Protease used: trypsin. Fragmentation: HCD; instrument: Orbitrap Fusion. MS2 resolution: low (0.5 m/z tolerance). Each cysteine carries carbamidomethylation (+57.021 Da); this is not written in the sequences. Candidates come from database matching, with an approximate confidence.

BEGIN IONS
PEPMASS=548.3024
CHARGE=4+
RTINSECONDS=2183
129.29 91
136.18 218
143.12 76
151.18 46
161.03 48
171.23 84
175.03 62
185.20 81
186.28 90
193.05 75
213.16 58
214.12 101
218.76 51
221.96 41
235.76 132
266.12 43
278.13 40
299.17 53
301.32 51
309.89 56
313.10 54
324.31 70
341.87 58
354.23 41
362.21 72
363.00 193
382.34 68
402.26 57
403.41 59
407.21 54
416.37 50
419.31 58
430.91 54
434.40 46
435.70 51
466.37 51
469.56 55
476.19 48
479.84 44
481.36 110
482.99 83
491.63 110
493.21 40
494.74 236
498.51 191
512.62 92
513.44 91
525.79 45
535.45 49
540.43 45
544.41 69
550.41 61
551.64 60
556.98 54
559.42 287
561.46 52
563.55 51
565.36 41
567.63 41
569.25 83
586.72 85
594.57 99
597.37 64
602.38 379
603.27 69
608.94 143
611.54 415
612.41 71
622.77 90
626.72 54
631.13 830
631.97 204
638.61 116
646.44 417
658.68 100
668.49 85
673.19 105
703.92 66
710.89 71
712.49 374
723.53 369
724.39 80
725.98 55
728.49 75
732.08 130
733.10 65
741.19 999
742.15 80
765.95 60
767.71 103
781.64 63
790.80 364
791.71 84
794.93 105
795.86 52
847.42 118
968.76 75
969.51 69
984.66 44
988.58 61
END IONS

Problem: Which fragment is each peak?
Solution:
741.19: y14++
631.13: y12++
611.54: b6+
712.49: y13++
723.53: y6+
790.80: y15++
494.74: b10++ or y14+++
136.18: immonium Y
498.51: b5+
732.08: y14-H2O++
847.42: y16++
481.36: b5-NH3+
673.19: b20+++
767.71: b8+
594.57: b6-NH3+
186.28: b2+
586.72: y5+
724.39: y6+ iso1
612.41: b6+ iso1
988.58: y9+

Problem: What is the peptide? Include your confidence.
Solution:
  GKNVVIVGYGSQGHAHALNLR	0.99

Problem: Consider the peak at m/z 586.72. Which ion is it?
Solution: The ion at m/z 586.72 is y5+, corresponding to the last 5 residues (ALNLR), charge 1+.

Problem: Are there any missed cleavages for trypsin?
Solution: 1 left uncut: after K2.

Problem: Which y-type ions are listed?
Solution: y5, y6, y9, y12, y13, y14, y15 and y16.

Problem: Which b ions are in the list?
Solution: b2, b5, b6, b8 and b20.